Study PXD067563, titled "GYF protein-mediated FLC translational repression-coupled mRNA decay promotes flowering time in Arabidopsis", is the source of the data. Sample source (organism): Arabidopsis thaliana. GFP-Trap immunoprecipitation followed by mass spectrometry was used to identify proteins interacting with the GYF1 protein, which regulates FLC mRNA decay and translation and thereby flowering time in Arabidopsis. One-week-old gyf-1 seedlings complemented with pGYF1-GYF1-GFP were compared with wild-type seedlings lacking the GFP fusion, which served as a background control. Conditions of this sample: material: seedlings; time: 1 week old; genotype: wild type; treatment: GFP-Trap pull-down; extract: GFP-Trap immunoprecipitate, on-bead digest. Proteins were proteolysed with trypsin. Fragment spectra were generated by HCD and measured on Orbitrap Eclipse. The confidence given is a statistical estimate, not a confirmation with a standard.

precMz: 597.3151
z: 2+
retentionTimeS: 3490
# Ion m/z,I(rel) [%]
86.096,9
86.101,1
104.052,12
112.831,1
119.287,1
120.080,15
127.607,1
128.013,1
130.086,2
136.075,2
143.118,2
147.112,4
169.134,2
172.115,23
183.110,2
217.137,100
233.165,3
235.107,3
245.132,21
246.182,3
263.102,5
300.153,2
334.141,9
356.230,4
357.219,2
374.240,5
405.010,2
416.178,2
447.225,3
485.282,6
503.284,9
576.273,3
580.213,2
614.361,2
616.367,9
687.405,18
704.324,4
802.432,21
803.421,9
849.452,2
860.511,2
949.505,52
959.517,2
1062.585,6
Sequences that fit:
* MIFDAIEQVK (confidence 99%)
Formula: C54H88N12O16S | Error: -0.5 ppm | Explained intensity: 80% | Bond coverage: 9 of 9 | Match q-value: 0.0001 | Protein match: 2,3-bisphosphoglycerate-independent phosphoglycerate mutase 1 (PGM1, O04499) | Residues: 453-462 | Organism: Arabidopsis thaliana | Precursor neutral mass: 1192.616 Da
Assigned peaks: 217.137 a2, 949.505 y8, 802.432 y7, 245.132 b2, 687.405 y6, 120.080 imm. F, 104.052 imm. M, 503.284 y4, 616.367 y5, 86.096 imm. L/I, 334.141 int. FDA, 1062.585 y9, 263.102 int. FD, 374.240 y3, 356.230 y3-H2O, 147.112 y1, 246.182 y2, 447.225 int. IFDA, 235.107 int. FD-CO, 130.086 y1-NH3